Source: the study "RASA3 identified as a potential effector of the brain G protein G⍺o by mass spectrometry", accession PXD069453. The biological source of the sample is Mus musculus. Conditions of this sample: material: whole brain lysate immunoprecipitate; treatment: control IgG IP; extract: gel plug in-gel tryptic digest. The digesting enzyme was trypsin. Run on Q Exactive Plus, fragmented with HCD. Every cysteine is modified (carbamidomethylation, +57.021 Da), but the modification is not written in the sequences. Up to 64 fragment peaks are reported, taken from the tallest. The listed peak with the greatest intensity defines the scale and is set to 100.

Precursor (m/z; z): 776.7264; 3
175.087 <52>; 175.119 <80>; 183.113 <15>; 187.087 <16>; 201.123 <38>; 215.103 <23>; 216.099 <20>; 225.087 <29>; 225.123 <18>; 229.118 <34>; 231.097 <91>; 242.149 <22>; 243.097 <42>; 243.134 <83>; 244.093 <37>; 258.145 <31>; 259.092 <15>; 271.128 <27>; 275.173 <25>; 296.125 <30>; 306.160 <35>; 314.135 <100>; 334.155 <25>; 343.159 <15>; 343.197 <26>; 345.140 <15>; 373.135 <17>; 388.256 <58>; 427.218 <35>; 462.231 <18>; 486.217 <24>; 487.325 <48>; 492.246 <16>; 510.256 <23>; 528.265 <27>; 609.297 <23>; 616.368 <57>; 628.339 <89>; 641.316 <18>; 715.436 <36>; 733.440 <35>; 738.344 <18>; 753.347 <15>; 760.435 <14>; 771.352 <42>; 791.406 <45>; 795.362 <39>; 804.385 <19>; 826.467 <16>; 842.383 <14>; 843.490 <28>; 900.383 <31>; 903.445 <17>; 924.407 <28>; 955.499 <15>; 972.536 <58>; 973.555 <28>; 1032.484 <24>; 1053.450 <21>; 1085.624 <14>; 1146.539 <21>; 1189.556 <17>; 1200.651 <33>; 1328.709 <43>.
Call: [Carbamyl]-EAALTNEEVGADLEQVEVLQK
Certainty: 85%
Not ruled out: another sequence or form (15%)
Molecular formula: C98H162N26O39 | Monoisotopic mass: 2327.1492 Da | Mass error: +3.5 ppm | Explained intensity: 28% | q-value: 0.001 | From protein: Spectrin alpha chain, non-erythrocytic 1 (Sptan1, P16546) | Protein positions: 1111-1131 | Precursor neutral mass: 2327.157 Da
Peaks accounted for: a2 at 216.099; b2 at 244.093; y2-NH3 at 258.145; y2 at 275.173; internal VGAD at 343.159; internal TNE at 345.140; internal NEE at 373.135; y3 at 388.256; internal DLEQ at 486.217; y4 at 487.325; y5 at 616.368; y6 at 715.436; y7-NH3 at 826.467; y7 at 843.490; y8 at 972.536; y9 at 1085.624; y10 at 1200.651; y12 at 1328.709